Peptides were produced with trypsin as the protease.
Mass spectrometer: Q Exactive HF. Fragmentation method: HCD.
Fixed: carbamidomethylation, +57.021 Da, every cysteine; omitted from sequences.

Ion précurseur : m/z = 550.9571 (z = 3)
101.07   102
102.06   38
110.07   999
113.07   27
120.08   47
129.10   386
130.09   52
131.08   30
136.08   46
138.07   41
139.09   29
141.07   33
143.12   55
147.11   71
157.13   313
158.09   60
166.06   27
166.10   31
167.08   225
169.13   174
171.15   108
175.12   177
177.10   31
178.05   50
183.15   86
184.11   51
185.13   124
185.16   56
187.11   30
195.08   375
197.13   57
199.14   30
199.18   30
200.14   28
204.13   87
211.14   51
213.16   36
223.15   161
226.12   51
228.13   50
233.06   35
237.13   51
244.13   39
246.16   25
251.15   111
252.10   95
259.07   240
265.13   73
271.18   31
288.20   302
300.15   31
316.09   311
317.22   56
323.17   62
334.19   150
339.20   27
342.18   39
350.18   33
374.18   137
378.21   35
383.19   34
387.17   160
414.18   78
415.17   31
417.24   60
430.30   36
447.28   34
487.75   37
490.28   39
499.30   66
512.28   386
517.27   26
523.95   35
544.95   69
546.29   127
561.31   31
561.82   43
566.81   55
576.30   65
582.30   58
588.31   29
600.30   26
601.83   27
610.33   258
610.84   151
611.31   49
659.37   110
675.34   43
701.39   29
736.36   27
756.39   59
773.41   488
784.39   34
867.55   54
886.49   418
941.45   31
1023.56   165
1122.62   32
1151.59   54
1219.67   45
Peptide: QM(ox)GVPVHINIEEIR
P(correct): 0.99
Mods: oxidation on M2 | Formula: C71H119N21O22S | Monoisotopic mass: 1649.8559 Da | Precursor error: -3.9 ppm | Intensity explained: 57% | Bond coverage: 10 of 13 | Observed mass: 1649.849 Da | Residues whose order the peaks leave open: Q1-V4
Interpreted peaks: 110.07 [imm H], 773.41 [y(6)], 886.49 [y(7)], 512.28 [y(8)++], 316.09 [b(3)-NH3], 288.20 [y(2)], 610.33 [y(10)++], 259.07 [b(2)-NH3], 175.12 [y(1)], 169.13 [int VP-CO], 1023.56 [y(8)], 223.15 [int HI-CO], 334.19 [int PVH], 374.18 [b(7)-H2O++], 546.29 [y(4)], 251.15 [int HI], 659.37 [y(5)], 101.07 [a(1)], 414.18 [b(4)-H2O], 544.95 [prec-H2O+++], 417.24 [y(3)], 158.09 [y(1)-NH3], 756.39 [y(6)-NH3], 197.13 [int VP], 237.13 [int VH], 228.13 [int IN], 1219.67 [y(10)], 561.82 [y(9)++], 102.06 [imm E], 487.75 [b(9)-H2O++], 378.21 [y(6)-H2O++], 383.19 [b(7)++], 1122.62 [y(9)], 561.31 [int PVHIN], 415.17 [b(4)-NH3], 271.18 [y(2)-NH3], 200.14 [int IN-CO], 601.83 [y(10)-NH3++]